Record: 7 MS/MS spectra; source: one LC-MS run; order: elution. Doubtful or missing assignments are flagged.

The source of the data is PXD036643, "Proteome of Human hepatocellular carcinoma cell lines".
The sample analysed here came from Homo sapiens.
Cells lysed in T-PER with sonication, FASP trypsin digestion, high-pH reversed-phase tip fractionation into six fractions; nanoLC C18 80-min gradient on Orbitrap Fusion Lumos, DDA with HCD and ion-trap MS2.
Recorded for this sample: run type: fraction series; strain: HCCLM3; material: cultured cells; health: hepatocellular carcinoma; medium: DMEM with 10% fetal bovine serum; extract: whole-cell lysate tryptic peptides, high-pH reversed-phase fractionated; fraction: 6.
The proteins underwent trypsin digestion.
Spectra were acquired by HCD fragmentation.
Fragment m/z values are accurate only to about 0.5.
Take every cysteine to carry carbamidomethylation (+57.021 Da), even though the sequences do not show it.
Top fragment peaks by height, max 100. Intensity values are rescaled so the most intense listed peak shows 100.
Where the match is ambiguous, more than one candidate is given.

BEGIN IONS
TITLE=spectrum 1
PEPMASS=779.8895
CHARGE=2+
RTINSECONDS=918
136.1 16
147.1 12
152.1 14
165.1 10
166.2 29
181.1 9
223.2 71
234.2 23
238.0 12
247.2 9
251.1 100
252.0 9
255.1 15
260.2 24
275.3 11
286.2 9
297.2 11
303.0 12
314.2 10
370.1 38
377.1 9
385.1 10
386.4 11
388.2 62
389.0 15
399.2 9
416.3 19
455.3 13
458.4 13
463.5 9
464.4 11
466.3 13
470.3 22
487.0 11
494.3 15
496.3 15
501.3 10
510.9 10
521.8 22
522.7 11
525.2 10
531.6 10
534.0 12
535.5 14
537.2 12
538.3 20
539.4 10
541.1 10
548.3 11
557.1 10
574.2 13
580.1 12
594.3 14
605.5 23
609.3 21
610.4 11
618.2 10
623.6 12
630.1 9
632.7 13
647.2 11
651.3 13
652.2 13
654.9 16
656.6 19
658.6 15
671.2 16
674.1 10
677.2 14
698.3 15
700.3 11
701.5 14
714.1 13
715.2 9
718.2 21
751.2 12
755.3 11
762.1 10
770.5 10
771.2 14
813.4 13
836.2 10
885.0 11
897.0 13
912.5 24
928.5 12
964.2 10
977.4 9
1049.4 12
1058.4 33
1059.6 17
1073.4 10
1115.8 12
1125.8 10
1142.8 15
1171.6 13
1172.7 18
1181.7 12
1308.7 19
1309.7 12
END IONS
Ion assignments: y1 at 147.1, a2 at 223.2, b2 at 251.1, y2 at 260.2, b3-H2O or y3-H2O at 370.1, y3 or b3 at 388.2, y7 2+ at 464.4, b4 at 501.3, y4 at 548.3, y10 2+ at 654.9, y6 at 813.4, y8 at 1058.4, y8 isotope at 1059.6, y9 at 1171.6, y10 at 1308.7, y10 isotope at 1309.7
ID: LHHIMNHQCQLK
Estimated confidence: 99%
PTMs: only the fixed ones; Theoretical neutral mass: 1557.7657 Da

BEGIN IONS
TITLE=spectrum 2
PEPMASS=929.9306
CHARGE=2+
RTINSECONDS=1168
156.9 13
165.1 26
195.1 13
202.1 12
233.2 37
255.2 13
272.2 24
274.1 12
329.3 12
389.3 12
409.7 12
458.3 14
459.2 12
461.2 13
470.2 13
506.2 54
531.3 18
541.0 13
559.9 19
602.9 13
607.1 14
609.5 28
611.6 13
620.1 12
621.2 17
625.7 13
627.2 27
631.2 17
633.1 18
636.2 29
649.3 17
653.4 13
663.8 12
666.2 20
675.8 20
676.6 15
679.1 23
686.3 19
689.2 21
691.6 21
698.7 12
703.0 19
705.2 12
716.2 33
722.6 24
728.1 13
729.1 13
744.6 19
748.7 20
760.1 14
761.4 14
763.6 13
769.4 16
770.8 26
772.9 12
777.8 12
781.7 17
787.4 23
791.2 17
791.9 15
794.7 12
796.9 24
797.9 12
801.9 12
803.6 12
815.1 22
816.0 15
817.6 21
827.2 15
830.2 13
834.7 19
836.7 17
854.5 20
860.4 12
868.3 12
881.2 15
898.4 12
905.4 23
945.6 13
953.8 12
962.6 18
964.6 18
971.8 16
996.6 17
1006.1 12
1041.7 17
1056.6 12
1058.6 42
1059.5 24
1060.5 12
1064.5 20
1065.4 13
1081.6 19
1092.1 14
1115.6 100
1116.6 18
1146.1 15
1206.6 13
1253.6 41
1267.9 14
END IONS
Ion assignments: a2 at 233.2, y2 at 272.2, b3 at 389.3, b4-H2O at 458.3, y4 at 506.2, b5 at 607.1, y5 at 666.2, y6 at 803.6, y7 at 860.4, b8 at 898.4, b10 at 1056.6, y9 at 1058.6, y9 isotope at 1059.5, y10 at 1115.6, y10 isotope at 1116.6
ID: FIQSMHGPTGHCPHPR
Estimated confidence: 99%
PTMs: only the fixed ones; Theoretical neutral mass: 1857.8515 Da

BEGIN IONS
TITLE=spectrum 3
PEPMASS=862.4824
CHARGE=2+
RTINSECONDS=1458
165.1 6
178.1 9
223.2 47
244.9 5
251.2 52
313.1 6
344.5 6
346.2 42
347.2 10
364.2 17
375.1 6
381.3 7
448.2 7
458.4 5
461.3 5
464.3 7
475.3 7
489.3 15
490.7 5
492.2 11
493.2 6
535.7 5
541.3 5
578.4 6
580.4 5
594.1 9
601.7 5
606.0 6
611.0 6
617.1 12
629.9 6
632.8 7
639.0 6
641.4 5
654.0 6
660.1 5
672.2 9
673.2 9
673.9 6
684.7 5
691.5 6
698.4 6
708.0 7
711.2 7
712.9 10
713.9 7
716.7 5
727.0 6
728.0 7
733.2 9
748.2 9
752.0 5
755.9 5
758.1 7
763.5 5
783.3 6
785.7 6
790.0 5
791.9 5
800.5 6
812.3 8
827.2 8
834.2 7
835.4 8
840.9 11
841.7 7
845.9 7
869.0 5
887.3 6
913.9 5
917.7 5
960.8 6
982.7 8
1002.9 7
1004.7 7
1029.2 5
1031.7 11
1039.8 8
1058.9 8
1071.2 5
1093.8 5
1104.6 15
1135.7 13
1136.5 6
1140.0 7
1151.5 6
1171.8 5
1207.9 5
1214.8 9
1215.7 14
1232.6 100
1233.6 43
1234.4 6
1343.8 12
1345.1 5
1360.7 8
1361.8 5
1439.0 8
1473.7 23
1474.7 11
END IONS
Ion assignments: a2 at 223.2, b2 at 251.2, b3-H2O at 346.2, b3 at 364.2, y4-NH3 at 375.1, a4 at 464.3, b4-NH3 at 475.3, y5 at 489.3, b4 at 492.2, y6 or y12 2+ at 617.1, b7 at 783.3, y11 at 1135.7, y12-NH3 at 1215.7, y12 at 1232.6, y12 isotope at 1233.6, y13 at 1360.7, y13 isotope at 1361.8, y14 at 1473.7, y14 isotope at 1474.7
ID: HLLQPPPRPAQPTSGK
Estimated confidence: 99%
PTMs: none; Theoretical neutral mass: 1722.9529 Da

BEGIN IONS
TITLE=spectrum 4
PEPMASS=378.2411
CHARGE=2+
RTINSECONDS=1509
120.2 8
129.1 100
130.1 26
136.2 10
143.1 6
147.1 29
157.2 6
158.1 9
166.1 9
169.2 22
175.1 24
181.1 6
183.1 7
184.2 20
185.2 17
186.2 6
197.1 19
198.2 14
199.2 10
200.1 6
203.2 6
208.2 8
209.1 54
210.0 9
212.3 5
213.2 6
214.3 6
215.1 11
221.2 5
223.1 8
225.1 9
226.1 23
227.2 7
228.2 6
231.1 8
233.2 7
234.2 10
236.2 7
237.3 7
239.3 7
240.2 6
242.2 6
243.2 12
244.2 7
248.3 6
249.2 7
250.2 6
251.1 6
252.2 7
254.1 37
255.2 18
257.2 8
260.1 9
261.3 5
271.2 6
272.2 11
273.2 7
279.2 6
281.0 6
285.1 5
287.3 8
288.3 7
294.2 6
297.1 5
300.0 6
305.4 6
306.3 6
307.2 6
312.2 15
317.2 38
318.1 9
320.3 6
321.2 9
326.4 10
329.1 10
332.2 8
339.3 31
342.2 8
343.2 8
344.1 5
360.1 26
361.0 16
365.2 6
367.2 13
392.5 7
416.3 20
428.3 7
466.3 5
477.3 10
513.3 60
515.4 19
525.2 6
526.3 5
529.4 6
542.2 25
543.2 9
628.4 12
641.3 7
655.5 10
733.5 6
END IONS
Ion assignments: y1-H2O at 129.1, y1 at 147.1, a2 at 215.1, b2-H2O at 225.1, b2-NH3 at 226.1, b2 or y2-NH3 at 243.2, y2 at 260.1, y3 at 317.2, b3 at 342.2, y5 at 513.3
ID: KNVPGLK
Estimated confidence: 80%

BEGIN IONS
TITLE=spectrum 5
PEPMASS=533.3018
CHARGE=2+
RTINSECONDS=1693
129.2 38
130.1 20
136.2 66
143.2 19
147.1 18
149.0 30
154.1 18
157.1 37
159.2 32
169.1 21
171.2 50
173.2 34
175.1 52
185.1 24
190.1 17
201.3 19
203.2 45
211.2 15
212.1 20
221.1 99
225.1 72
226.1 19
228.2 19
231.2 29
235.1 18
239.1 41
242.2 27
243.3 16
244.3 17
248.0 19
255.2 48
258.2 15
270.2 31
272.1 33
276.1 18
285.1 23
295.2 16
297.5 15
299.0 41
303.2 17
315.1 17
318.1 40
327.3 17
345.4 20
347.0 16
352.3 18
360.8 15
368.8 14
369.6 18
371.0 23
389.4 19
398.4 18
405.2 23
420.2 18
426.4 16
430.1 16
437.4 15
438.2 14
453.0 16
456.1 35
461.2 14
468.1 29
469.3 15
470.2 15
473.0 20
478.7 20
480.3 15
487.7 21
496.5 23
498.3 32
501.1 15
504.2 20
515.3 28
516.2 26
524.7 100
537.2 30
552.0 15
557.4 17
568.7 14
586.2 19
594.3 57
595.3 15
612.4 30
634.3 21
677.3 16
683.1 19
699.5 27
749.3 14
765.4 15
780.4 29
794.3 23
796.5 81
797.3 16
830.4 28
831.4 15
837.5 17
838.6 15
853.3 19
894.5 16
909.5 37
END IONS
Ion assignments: a1 at 129.2, y1-H2O at 157.1, y1 at 175.1, a2 at 242.2, b2 at 270.2, y2 at 272.1, b4 at 480.3, y5 at 586.2, b6 at 634.3, y6 at 699.5, y7 at 796.5, y7 isotope at 797.3, y8 at 909.5
ID: RLPLGPCPR
Estimated confidence: 99%
PTMs: only the fixed ones; Theoretical neutral mass: 1064.5913 Da

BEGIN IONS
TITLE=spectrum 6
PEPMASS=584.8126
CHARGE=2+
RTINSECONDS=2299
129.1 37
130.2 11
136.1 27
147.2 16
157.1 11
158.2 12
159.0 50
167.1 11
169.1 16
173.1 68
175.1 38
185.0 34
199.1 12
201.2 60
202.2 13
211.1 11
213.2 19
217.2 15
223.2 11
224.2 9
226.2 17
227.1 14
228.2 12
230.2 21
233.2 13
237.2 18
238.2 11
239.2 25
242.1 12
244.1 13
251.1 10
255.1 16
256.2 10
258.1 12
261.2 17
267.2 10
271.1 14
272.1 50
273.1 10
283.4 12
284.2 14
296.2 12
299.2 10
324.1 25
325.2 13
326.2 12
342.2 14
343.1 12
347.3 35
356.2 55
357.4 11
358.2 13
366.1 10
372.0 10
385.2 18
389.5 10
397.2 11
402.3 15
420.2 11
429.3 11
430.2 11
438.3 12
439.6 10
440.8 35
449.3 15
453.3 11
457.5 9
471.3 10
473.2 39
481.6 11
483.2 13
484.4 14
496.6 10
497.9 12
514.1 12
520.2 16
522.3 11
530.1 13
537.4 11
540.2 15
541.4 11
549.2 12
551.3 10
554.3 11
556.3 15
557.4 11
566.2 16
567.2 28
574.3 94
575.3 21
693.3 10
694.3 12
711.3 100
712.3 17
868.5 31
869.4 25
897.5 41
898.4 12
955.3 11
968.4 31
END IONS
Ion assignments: y1-H2O at 157.1, imm W at 159.0, a2 at 173.1, y1 at 175.1, b2 at 201.2, a3 at 244.1, y2-H2O at 271.1, b3 at 272.1, y6 2+ at 356.2, y3-NH3 at 385.2, y3 at 402.3, b8 2+ at 440.8, y7 2+ at 449.3, y4 at 473.2, y5-H2O at 556.3, y5 at 574.3, y5 isotope at 575.3, y6-NH3 at 694.3, y6 at 711.3, y6 isotope at 712.3, y7 at 897.5, y7 isotope at 898.4, y8 at 968.4
ID: SLAWHTALNR
Estimated confidence: 99%
PTMs: none; Theoretical neutral mass: 1167.6149 Da

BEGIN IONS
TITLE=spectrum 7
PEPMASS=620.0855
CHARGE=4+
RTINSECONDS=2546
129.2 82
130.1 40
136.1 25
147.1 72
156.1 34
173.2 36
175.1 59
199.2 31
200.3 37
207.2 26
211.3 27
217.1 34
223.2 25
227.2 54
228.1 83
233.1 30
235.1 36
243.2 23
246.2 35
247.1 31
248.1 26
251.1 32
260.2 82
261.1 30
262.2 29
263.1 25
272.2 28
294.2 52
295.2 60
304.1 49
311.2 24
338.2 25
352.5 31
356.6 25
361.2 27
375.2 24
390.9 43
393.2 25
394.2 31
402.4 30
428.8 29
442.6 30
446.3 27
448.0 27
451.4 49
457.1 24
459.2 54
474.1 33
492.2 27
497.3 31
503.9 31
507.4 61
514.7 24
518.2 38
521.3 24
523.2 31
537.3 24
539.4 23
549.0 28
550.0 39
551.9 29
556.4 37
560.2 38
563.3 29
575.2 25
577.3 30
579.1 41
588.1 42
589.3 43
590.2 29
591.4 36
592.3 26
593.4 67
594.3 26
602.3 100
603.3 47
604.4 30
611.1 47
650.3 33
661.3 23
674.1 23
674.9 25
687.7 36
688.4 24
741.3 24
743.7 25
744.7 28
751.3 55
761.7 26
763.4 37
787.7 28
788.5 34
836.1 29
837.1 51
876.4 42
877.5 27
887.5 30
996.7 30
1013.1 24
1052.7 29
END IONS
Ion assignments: y1 at 147.1, b2 at 228.1, y2-NH3 at 243.2, y2 at 260.2, y3 at 375.2, b5-NH3 at 539.4, b5 at 556.4, y5 at 563.3, b10 2+ at 593.4, y6 at 650.3, b12-H2O 2+ at 688.4, y7 at 763.4, y8 at 876.4, y8 isotope at 877.5
ID: VQSLQLHHELHAAHLLSSTDLK
Estimated confidence: 99%
PTMs: none; Theoretical neutral mass: 2476.3187 Da